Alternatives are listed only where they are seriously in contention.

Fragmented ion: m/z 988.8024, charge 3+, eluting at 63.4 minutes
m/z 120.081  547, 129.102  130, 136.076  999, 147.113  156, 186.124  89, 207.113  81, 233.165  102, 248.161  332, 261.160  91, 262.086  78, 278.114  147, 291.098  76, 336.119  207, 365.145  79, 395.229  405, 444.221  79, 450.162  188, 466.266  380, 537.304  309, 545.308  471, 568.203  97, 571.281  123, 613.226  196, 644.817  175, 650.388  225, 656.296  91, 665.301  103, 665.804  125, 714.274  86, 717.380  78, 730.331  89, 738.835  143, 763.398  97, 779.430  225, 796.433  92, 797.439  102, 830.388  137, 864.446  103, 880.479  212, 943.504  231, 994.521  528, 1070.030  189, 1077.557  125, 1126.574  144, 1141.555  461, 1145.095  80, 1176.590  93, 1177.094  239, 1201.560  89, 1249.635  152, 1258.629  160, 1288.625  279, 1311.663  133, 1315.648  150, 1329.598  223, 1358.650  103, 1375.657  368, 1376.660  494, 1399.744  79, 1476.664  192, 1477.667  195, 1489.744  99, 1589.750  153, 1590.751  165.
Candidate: DGYNYTLSK(+57.02)TEFLSFM(+15.99)NTELAAFTK, moderate
Measured neutral mass: 2963.385 Da
Assigned peaks: 120.081 imm F | 129.102 y1-H2O+ | 136.076 imm Y | 147.113 y1+ | 233.165 internal FL-CO | 248.161 y2+ | 261.160 internal FL | 262.086 internal M(+15.99)N | 278.114 internal YN | 336.119 b3+ | 395.229 y3+ | 450.162 b4+ | 466.266 y4+ | 537.304 y5+ | 571.281 y10++ | 613.226 b5+ | 644.817 y11++ | 650.388 y6+ | 656.296 b11-H2O++ | 665.301 b11++ | 665.804 b11++ isotope | 714.274 b6+ | 738.835 b12++ | 779.430 y7+ | 830.388 b14-NH3++ | 880.479 y8+ | 994.521 y9+ | 1077.557 y10-CH4SO+ | 1141.555 y10+ | 1176.590 y20++ | 1177.094 y20++ isotope | 1288.625 y11+ | 1311.663 y12-CH4SO+ | 1329.598 b11+ | 1375.657 y12+ | 1376.660 y12+ isotope | 1476.664 b12+ | 1477.667 b12+ isotope | 1589.750 b13+ | 1590.751 b13+ isotope

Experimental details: Sample: Homo sapiens. Recorded for this sample: material: PBMC-derived macrophages; treatment: untreated; time: 48 h; medium: RPMI-1640 with 5% human serum and M-CSF. Proteolysis was carried out with trypsin. The instrument was Orbitrap Exploris 480, and the fragmentation method was HCD.